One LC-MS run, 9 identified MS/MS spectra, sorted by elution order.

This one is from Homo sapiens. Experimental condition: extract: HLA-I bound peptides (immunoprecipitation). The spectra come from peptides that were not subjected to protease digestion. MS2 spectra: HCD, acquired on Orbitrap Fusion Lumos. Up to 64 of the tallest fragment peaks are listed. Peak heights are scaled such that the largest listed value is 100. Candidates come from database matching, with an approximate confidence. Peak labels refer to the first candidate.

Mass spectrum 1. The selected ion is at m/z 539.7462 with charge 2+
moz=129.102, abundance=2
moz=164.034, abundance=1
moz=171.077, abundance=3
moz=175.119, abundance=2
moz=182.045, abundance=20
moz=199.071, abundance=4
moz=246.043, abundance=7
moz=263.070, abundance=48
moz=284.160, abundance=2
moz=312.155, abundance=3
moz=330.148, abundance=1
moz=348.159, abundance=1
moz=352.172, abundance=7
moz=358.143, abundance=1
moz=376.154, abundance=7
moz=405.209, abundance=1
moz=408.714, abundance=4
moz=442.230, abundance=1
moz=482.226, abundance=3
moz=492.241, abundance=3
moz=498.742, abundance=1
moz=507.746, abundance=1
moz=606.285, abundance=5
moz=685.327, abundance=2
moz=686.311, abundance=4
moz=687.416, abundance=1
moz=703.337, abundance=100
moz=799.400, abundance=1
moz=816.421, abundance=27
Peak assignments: y1 +R at 175.119; y3 +TE at 405.209; y4 +S at 492.241; y5 +N at 606.285; y6 +P at 703.337; y6++ at 352.172; y7 +L at 816.421; y7++ at 408.714; b2 +DM(ox) at 263.070; b3 +L at 376.154; y6-H2O at 685.327; y6-NH3 at 686.311; y7-NH3 at 799.400; b2-CH4SO at 199.071; b3-CH4SO at 312.155; b3-H2O at 358.143; a3 at 348.159; p-CH4SO++ at 507.746
Putative IDs:
1. DM(ox)LPNSTER | 0.99
Elemental formula: C42H71N13O18S
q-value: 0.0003

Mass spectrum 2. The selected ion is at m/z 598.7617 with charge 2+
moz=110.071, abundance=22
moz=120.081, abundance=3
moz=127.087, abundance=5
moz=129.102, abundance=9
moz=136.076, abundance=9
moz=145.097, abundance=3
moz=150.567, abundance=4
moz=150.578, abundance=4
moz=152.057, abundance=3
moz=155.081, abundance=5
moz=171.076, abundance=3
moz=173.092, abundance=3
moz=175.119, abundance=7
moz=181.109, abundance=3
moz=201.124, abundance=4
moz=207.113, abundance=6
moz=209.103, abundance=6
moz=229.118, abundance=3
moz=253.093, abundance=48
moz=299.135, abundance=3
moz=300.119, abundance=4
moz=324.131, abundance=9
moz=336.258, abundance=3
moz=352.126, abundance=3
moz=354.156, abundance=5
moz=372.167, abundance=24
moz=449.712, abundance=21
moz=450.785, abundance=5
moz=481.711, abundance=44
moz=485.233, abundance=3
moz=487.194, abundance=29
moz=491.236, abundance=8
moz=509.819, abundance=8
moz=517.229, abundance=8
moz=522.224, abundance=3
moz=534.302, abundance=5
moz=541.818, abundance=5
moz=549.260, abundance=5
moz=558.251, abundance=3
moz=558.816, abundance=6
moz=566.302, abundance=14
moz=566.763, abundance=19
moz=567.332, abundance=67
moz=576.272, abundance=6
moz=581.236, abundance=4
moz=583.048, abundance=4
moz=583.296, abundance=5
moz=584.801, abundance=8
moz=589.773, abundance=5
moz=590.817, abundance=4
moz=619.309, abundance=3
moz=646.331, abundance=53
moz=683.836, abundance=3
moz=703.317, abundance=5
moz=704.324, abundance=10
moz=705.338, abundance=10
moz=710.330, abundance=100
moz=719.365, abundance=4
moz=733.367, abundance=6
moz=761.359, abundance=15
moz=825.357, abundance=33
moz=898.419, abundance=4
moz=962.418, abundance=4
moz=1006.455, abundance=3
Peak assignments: y1 +R at 175.119; y6 at 710.330; y7 +D at 825.357; y8 +H at 962.418; y8++ at 481.711; y9++ +A at 517.229; b3 +YAH at 372.167; b4 +D at 487.194; y6-CH4SO at 646.331; y7-CH4SO at 761.359; y8-CH4SO at 898.419; y8-CH4SO++ at 449.712; y9-CH4SO++ at 485.233; b3-H2O at 354.156; a2 at 207.113; p-CH4SO++ at 566.763; int. DPS at 300.119; int. AHD at 324.131; imm. H at 110.071; imm. F at 120.081; imm. Y at 136.076
Putative IDs:
1. YAHDPSGM(ox)FR | 0.99
Elemental formula: C52H73N15O16S
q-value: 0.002
From protein: Tensin-1 (TNS1, Q9HBL0)

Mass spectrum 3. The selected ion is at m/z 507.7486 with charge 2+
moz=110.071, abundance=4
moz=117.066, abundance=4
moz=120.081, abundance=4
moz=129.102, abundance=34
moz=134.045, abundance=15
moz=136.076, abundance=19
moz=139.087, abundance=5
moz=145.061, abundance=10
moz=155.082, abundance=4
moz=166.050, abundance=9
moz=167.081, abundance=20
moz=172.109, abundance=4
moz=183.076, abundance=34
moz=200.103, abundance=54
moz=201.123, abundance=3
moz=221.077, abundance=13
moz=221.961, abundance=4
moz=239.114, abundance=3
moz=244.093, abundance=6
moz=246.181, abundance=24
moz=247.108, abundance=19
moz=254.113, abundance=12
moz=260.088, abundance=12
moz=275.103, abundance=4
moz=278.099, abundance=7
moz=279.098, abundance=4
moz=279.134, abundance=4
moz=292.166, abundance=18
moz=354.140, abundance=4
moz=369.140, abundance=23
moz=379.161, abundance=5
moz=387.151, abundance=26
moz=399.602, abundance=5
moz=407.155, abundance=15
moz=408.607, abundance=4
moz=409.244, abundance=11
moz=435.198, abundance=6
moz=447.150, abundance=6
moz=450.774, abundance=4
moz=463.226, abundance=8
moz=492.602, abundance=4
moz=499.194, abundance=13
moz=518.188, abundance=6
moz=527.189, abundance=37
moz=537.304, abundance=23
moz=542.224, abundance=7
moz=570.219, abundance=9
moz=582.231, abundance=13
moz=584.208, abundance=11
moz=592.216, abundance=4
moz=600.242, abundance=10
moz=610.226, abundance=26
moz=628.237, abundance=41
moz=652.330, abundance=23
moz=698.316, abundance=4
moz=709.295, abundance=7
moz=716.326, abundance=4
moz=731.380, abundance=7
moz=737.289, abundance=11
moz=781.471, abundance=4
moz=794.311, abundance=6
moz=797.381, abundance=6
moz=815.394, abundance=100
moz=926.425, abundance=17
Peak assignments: y2 +KV at 246.181; y3 +Y at 409.244; y5 +GA at 537.304; y6 +D at 652.330; y7 +Y at 815.394; b2 +AQ at 200.103; y7-H2O at 797.381; y8-NH3 at 926.425; y8-H2O++ at 463.226; b2-NH3 at 183.076; b5-NH3 at 518.188; a2 at 172.109; int. DGA at 244.093; int. QYD at 407.155; imm. Y at 136.076
Putative IDs:
1. AQYDGAYKV | 0.99
Elemental formula: C46H67N11O15
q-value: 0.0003
From protein: Pyruvate dehydrogenase E1 component subunit beta, mitochondrial (PDHB, P11177)

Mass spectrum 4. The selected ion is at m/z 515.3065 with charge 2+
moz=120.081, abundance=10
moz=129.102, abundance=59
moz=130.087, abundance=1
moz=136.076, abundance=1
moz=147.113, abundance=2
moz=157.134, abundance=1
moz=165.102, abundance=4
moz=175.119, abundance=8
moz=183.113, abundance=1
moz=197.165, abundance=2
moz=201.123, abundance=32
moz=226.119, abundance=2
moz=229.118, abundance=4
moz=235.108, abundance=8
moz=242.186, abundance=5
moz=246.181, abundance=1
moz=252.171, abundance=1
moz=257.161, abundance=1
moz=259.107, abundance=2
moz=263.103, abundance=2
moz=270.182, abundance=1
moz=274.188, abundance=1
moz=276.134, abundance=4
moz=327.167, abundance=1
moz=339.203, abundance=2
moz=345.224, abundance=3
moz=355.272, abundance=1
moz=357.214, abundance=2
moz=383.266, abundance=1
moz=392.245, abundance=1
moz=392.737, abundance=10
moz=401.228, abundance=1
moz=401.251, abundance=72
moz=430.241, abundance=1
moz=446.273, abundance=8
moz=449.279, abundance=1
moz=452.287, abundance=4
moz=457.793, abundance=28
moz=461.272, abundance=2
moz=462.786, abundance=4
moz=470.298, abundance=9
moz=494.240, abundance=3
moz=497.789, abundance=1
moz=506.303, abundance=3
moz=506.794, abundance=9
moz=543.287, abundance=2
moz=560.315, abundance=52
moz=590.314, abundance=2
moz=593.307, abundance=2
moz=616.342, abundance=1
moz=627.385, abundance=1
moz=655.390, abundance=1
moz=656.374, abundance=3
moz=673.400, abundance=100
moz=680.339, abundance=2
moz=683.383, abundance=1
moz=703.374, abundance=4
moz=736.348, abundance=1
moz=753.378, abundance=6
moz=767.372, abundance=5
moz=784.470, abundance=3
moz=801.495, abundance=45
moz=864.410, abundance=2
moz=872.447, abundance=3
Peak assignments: y1 +R at 175.119; y2 +V at 274.188; y3 +A at 345.224; y4 +T at 446.273; y5 +N at 560.315; y6 +L at 673.400; y7 +K at 801.495; y7++ at 401.251; y8++ +I at 457.793; b2 +DI at 229.118; b3 +K at 357.214; b4 +L at 470.298; y2-NH3 at 257.161; y5-NH3 at 543.287; y6-H2O at 655.390; y6-NH3 at 656.374; y7-NH3 at 784.470; y7-H2O++ at 392.245; y7-NH3++ at 392.737; y8-NH3++ at 449.279; b3-H2O at 339.203; b4-H2O at 452.287; a2 at 201.123; p-H2O++ at 506.303; p-NH3++ at 506.794; int. IK at 242.186; int. IKL at 355.272
Putative IDs:
1. DIKLNTAVR | 0.99
Elemental formula: C44H80N14O14
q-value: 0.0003
From protein: Lysine-specific histone demethylase 1A (KDM1A, O60341)

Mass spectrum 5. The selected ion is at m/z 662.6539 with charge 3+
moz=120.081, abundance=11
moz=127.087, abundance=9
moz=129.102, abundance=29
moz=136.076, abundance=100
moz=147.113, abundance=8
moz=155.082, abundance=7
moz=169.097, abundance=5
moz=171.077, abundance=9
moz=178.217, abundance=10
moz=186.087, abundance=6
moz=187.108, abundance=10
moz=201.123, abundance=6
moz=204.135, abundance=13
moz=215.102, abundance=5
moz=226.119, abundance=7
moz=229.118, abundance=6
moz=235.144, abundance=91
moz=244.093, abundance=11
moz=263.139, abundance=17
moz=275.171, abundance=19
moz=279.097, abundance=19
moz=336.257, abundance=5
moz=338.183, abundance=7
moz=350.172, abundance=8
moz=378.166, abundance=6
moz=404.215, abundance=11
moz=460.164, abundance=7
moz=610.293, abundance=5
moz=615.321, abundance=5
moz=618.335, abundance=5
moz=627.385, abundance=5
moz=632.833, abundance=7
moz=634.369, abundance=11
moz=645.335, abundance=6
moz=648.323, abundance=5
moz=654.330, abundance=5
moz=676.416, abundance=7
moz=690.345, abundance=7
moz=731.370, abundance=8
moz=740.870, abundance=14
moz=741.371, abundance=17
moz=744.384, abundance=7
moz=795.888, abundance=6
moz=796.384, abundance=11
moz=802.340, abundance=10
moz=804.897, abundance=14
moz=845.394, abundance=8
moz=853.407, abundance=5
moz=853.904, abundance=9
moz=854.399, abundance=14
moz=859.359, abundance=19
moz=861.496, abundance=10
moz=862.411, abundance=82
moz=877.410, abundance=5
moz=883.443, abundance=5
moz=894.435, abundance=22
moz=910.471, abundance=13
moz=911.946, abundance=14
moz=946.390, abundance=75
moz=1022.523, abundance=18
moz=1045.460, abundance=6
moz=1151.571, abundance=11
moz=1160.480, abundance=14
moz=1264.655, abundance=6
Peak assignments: y1 +K at 147.113; y2 +G at 204.135; y3 +A at 275.171; y4 +E at 404.215; y7 +NNV at 731.370; y8 +Y at 894.435; y9 +K at 1022.523; y10 +E at 1151.571; y11 +L at 1264.655; y11++ at 632.833; y12++ +D at 690.345; y13++ +T at 740.870; y14++ +Q at 804.897; y15++ +D at 862.411; y16++ +V at 911.946; b2 +YV at 263.139; b3 +D at 378.166; y1-H2O at 129.102; y2-NH3 at 187.108; y8-NH3 at 877.410; y14-H2O++ at 795.888; y14-NH3++ at 796.384; y15-H2O++ at 853.407; y15-NH3++ at 853.904; a2 at 235.144; a3 at 350.172; int. DL-CO at 201.123; int. VD at 215.102; int. DL at 229.118; int. DQ at 244.093; int. DQTD at 460.164; imm. Y at 136.076; y13++ 13C at 741.371; y15-NH3++ 13C at 854.399
Putative IDs:
1. YVDQTDLEKYNNVEAGK | 0.99
Elemental formula: C86H132N22O32
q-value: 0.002
From protein: Hydroxymethylglutaryl-CoA synthase, mitochondrial (HMGCS2, P54868)

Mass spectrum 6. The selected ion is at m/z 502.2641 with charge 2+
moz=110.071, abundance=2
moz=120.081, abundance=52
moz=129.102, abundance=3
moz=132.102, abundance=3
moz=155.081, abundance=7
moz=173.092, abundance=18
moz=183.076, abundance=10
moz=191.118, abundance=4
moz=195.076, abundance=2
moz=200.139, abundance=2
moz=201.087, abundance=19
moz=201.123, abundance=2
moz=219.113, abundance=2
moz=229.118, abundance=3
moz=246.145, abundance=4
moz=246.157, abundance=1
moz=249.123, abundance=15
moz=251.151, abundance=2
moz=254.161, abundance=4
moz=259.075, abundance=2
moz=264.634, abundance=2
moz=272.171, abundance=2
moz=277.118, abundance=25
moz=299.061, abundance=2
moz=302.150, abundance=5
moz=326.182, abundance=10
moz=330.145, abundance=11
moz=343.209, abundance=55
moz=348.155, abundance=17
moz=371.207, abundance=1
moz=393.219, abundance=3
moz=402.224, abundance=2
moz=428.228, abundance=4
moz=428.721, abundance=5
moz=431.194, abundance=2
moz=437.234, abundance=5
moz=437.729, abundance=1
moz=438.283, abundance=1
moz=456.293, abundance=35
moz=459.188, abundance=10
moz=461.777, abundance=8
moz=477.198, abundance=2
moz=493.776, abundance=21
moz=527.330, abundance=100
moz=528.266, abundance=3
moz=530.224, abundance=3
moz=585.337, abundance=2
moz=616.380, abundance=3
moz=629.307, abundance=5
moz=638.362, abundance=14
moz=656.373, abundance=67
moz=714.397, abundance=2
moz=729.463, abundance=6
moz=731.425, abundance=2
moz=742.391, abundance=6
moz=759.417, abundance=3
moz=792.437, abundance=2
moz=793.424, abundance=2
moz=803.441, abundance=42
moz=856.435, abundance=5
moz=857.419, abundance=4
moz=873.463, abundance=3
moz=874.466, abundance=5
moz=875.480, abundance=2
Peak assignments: y2 +RA at 246.157; y3 +P at 343.209; y4 +I at 456.293; y5 +A at 527.330; y6 +E at 656.373; y7 +F at 803.441; y7++ at 402.224; b2 +EA at 201.087; b3 +F at 348.155; b4 +E at 477.198; y3-NH3 at 326.182; y4-H2O at 438.283; y6-H2O at 638.362; y7-H2O++ at 393.219; b2-H2O at 183.076; b3-H2O at 330.145; b4-H2O at 459.188; b5-H2O at 530.224; a2 at 173.092; int. AF-CO at 191.118; int. AF at 219.113; int. FE-CO at 249.123; int. PR at 254.161; int. FE at 277.118; imm. F at 120.081
Putative IDs:
1. EAFEAIPRA | 0.99
Elemental formula: C45H70N12O14
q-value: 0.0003
From protein: T-complex protein 1 subunit theta (CCT8, P50990)

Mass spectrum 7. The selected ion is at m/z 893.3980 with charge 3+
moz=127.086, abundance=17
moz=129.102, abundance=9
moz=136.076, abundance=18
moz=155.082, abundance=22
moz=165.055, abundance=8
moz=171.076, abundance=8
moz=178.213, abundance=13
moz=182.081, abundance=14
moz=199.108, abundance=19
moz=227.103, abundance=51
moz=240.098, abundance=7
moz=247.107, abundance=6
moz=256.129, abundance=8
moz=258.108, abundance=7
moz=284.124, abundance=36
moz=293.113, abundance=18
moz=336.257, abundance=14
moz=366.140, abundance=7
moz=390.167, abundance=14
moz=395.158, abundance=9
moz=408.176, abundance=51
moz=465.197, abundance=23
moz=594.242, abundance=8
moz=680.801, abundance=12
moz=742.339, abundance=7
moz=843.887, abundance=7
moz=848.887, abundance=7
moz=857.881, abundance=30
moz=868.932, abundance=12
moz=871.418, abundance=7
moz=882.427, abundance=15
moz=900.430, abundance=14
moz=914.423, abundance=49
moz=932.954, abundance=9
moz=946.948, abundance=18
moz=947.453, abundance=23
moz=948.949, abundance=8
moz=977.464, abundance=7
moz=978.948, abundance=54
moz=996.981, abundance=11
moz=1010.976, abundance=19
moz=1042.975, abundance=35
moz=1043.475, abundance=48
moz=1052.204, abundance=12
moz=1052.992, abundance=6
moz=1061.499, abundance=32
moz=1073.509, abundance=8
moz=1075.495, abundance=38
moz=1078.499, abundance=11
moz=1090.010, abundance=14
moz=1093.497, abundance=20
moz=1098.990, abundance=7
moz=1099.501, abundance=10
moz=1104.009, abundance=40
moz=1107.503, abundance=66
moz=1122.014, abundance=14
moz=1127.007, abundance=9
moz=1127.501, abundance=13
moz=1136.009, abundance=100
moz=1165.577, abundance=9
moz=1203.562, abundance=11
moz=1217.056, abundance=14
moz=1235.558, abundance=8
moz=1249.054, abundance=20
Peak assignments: y1 +Y at 182.081; y3 +PE at 408.176; y4 +G at 465.197; y5 +E at 594.242; b12++ at 680.801; b15++ +APW at 857.881; b16++ +I at 914.423; b17++ +E at 978.948; b18++ +Q at 1042.975; b19++ +E at 1107.503; b20++ +G at 1136.009; b22++ +PE at 1249.054; y2-H2O at 293.113; y3-H2O at 390.167; b19-NH3++ at 1098.990; b20-H2O++ at 1127.007; b20-NH3++ at 1127.501; int. GP-CO at 127.086; int. GP at 155.082; int. EP-CO at 199.108; int. EP at 227.103; int. EQ-H2O at 240.098; int. EQ at 258.108; int. EGP at 284.124; imm. Y at 136.076; b18++ 13C at 1043.475
Putative IDs:
1. DSDAASQRM(ox)EPRAPWIEQEGPEY | 0.90
Elemental formula: C113H168N32O42S
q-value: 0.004
From protein: HLA class I histocompatibility antigen, A alpha chain (HLA-A, P04439)

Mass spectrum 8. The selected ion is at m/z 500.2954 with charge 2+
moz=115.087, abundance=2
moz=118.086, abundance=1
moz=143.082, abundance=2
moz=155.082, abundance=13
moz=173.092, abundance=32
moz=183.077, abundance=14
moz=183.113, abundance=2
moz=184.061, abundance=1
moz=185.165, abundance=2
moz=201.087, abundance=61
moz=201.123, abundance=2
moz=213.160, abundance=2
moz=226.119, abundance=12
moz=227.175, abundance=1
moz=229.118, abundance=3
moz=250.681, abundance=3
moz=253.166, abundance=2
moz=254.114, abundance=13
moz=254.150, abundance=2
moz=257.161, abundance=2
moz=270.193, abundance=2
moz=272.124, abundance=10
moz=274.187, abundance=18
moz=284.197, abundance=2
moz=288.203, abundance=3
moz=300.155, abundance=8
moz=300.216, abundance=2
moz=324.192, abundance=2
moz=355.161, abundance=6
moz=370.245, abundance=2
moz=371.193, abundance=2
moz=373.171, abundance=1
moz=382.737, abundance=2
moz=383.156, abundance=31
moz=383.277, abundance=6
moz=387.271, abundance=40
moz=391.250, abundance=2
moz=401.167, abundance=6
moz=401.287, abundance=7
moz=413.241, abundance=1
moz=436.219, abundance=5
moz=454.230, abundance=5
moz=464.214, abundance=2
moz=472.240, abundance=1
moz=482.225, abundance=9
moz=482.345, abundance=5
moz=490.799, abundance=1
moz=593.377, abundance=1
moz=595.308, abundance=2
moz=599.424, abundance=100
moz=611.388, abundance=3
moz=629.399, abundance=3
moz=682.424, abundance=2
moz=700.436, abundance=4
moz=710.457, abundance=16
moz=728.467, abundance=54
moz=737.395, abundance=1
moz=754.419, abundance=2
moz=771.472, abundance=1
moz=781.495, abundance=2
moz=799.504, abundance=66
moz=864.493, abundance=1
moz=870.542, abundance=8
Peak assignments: y1 +V at 118.086; y2 +R at 274.187; y3 +L at 387.271; y4++ +I at 250.681; y5 +V at 599.424; y5++ at 300.216; y6 +E at 728.467; y7 +A at 799.504; y8 +A at 870.542; b2 +EA at 201.087; b3 +A at 272.124; b4 +E at 401.167; y2-NH3 at 257.161; y3-NH3 at 370.245; y4-H2O at 482.345; y6-H2O at 710.457; y7-H2O at 781.495; y7-H2O++ at 391.250; b2-H2O at 183.077; b3-H2O at 254.114; b4-H2O at 383.156; b5-H2O at 482.225; b6-H2O at 595.308; b8-H2O at 864.493; a2 at 173.092; a4 at 373.171; int. AA-CO at 115.087; int. AA at 143.082; int. VI-CO at 185.165; int. EV-CO at 201.123; int. VI at 213.160; int. IL at 227.175; int. EV at 229.118; int. LR at 270.193; int. AEV at 300.155; int. AAEV at 371.193; int. ILR at 383.277; int. AEVI at 413.241
Putative IDs:
1. EAAEVILRV | 0.99
Elemental formula: C44H78N12O14
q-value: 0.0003
From protein: T-complex protein 1 subunit beta (CCT2, P78371)

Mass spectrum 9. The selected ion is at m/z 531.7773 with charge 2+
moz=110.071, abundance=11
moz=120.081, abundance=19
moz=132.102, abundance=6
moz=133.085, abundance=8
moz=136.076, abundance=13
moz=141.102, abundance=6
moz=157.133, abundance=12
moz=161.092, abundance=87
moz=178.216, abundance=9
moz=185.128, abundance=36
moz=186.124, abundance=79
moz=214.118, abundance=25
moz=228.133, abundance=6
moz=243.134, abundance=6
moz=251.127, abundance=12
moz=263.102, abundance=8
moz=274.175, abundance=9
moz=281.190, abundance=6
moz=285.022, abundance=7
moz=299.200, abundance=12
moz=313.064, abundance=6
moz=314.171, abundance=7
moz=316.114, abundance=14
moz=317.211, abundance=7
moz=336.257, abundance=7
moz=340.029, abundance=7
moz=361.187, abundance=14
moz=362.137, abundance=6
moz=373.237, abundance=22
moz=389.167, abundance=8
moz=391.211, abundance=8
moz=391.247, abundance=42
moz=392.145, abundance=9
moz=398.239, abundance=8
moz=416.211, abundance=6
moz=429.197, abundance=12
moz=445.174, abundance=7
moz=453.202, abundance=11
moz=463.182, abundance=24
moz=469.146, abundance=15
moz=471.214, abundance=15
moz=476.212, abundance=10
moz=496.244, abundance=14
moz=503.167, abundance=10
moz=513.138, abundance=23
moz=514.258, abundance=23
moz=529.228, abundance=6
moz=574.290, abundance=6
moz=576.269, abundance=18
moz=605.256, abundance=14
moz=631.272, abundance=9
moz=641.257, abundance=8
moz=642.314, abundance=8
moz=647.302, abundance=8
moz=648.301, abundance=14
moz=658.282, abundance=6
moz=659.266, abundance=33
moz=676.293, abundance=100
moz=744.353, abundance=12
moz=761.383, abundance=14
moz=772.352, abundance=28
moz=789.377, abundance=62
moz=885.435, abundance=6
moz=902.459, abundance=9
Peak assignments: y2 +AA at 161.092; y3 +L at 274.175; b2 +NV at 214.118; b3 +F at 361.187; b4 +D at 476.212; b5 +E at 605.256; b6 +A at 676.293; b7 +I at 789.377; b8 +L at 902.459; b6-H2O at 658.282; b6-NH3 at 659.266; b7-NH3 at 772.352; b8-NH3 at 885.435; a2 at 186.124; a6 at 648.301; a7 at 761.383; int. AI-CO at 157.133; int. AI at 185.128; int. FD at 263.102; int. EAI at 314.171; int. DEA at 316.114; int. FDE at 392.145; int. DEAI at 429.197; int. FDEA at 463.182; imm. F at 120.081
Putative IDs:
1. NVFDEAILAA | 0.99
Elemental formula: C48H75N11O16
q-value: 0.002
From protein: Cell division control protein 42 homolog (CDC42, P60953)